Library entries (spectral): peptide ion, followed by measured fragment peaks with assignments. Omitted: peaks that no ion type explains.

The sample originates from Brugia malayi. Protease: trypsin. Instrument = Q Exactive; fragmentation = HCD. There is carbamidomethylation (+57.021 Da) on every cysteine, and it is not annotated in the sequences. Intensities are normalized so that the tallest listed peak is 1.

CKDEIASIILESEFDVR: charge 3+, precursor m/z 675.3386
102.055: 0.287 <imm(E)>
120.080: 0.940 <imm(F)>
133.042: 0.091 <a1>
158.091: 0.165 <y1-NH3>
175.118: 0.484 <y1>
274.186: 1.000 <y2>
536.280: 0.179 <y4>
665.320: 0.155 <y5>
717.316: 0.113 <b6>
752.353: 0.356 <y6>
786.336: 0.167 <b7-H2O>
804.351: 0.182 <b7>
881.395: 0.450 <y7>
917.436: 0.291 <b8>
994.475: 0.260 <y8>
1030.513: 0.148 <b9>
P(correct): 0.98

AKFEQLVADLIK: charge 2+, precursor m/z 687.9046
101.071: 0.125 <imm(Q)>
102.055: 0.083 <imm(E)>
120.081: 1.000 <imm(F)>
129.102: 0.875 <y1-H2O>
130.086: 0.198 <y1-NH3>
147.113: 0.224 <y1>
183.112: 0.064 <b2-NH3>
200.139: 0.150 <b2>
260.197: 0.062 <y2>
286.140: 0.058 <int(VAD)>
300.155: 0.053 <int(ADL)>
347.207: 0.077 <b3>
559.342: 0.050 <y5>
658.413: 0.059 <y6>
771.497: 0.047 <y7>
1028.595: 0.049 <y9>
1175.668: 0.181 <y10>
P(correct): 0.99